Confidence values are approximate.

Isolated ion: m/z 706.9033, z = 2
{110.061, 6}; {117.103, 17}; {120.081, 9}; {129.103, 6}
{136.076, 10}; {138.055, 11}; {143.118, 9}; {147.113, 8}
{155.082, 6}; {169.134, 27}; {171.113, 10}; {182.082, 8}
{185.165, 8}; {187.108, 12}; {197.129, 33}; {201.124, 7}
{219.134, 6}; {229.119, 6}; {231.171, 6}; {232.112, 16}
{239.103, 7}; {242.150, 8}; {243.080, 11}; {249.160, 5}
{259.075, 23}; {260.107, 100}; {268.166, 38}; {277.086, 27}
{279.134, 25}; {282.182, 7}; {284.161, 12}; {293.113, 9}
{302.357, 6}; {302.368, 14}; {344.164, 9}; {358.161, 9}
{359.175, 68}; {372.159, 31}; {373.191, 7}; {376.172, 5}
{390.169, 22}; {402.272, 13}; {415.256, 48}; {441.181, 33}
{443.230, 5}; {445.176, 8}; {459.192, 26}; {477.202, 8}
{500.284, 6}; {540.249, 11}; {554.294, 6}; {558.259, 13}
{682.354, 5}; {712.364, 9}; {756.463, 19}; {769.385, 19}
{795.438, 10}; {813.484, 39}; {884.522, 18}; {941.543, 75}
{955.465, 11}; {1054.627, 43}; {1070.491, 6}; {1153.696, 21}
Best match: VC(cam)VIGAGPSGIAAIK
How sure: 99%
Mods: carbamidomethylation on C2
Molecular formula: C62H109N17O18S
Theoretical neutral mass: 1411.7857 Da
Precursor error: +4.5 ppm
Intensity explained: 39%
Backbone bonds with an ion: 8 of 14
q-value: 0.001
Ions assigned:
{110.061, 6} n/a; {117.103, 17} n/a; {120.081, 9} n/a; {129.103, 6} y1-H2O
{136.076, 10} n/a; {138.055, 11} n/a; {143.118, 9} n/a; {147.113, 8} y1
{155.082, 6} n/a; {169.134, 27} n/a; {171.113, 10} n/a; {182.082, 8} n/a
{185.165, 8} n/a; {187.108, 12} n/a; {197.129, 33} n/a; {201.124, 7} n/a
{219.134, 6} n/a; {229.119, 6} n/a; {231.171, 6} n/a; {232.112, 16} a2
{239.103, 7} n/a; {242.150, 8} internal IGA; {243.080, 11} n/a; {249.160, 5} n/a
{259.075, 23} n/a; {260.107, 100} b2; {268.166, 38} n/a; {277.086, 27} n/a
{279.134, 25} n/a; {282.182, 7} n/a; {284.161, 12} n/a; {293.113, 9} n/a
{302.357, 6} n/a; {302.368, 14} n/a; {344.164, 9} n/a; {358.161, 9} n/a
{359.175, 68} b3; {372.159, 31} n/a; {373.191, 7} internal C(cam)VI; {376.172, 5} n/a
{390.169, 22} n/a; {402.272, 13} y4; {415.256, 48} n/a; {441.181, 33} n/a
{443.230, 5} n/a; {445.176, 8} n/a; {459.192, 26} n/a; {477.202, 8} n/a
{500.284, 6} n/a; {540.249, 11} n/a; {554.294, 6} n/a; {558.259, 13} n/a
{682.354, 5} n/a; {712.364, 9} n/a; {756.463, 19} y8; {769.385, 19} n/a
{795.438, 10} n/a; {813.484, 39} y9; {884.522, 18} y10; {941.543, 75} y11
{955.465, 11} n/a; {1054.627, 43} y12; {1070.491, 6} n/a; {1153.696, 21} y13

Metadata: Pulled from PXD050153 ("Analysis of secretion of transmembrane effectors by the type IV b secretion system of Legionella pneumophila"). The sample is from Legionella pneumophila. The enzyme used for digestion was trypsin. Instrument: Q Exactive (fragmentation by HCD).